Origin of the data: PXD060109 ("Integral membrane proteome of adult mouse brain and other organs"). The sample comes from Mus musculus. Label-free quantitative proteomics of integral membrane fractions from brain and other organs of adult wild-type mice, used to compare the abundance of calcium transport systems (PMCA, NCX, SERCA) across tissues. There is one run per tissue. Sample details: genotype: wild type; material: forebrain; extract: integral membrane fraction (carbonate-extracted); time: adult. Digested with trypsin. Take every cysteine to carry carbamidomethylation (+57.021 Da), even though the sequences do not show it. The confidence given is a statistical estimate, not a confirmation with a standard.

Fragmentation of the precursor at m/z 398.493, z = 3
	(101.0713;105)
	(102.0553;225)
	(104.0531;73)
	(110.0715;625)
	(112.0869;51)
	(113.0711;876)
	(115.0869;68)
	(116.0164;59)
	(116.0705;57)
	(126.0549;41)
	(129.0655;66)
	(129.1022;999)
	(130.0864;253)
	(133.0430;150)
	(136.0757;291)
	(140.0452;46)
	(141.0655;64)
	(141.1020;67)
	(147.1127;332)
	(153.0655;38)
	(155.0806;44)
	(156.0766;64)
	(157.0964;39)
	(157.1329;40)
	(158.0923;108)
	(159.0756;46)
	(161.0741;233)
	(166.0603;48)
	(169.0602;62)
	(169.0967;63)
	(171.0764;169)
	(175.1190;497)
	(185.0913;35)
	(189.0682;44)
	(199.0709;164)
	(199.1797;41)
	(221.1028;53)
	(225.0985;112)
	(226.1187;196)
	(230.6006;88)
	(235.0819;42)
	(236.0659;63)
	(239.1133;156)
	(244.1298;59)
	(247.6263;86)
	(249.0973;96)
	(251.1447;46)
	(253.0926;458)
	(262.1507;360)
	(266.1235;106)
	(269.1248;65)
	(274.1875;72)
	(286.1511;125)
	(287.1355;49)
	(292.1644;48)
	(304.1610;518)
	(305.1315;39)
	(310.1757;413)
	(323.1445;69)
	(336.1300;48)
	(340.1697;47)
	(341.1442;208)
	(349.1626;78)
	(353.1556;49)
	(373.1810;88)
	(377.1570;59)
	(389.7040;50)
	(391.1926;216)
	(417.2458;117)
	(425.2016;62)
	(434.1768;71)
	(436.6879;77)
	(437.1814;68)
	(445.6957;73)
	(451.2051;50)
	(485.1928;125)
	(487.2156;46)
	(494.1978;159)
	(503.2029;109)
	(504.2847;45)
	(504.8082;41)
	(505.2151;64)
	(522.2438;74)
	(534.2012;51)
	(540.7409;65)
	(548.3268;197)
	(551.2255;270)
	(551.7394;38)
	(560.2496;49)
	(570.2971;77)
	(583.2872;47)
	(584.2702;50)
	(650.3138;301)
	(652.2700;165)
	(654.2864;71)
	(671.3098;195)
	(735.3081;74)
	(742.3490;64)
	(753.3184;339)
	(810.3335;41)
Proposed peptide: GMDHTTCESR, almost certain
Intensity explained: 30% | Bond coverage: 8 of 9 | Protein match: Disheveled-associated activator of morphogenesis 2 (Daam2, Q80U19) | Position in protein: 163-172 | Species: Mus musculus | Precursor neutral mass: 1192.457 Da | Order not shown by the fragments: G1-M2
Interpreted peaks: 175.1190 y1 +R; 262.1507 y2 +S; 391.1926 y3 +E; 551.2255 y4 +C; 652.2700 y5 +T; 753.3184 y6 +T; 377.1570 y6(2+); 445.6957 y7(2+) +H; 503.2029 y8(2+) +D; 189.0682 b2 +GM; 158.0923 y1-17; 373.1810 y3-18; 534.2012 y4-17; 735.3081 y6-18; 436.6879 y7-18(2+); 437.1814 y7-17(2+); 494.1978 y8-18(2+); 161.0741 a2; 102.0553 immonium E; 104.0531 immonium M; 110.0715 immonium H; 112.0869 immonium R-17; 133.0430 immonium C(cam)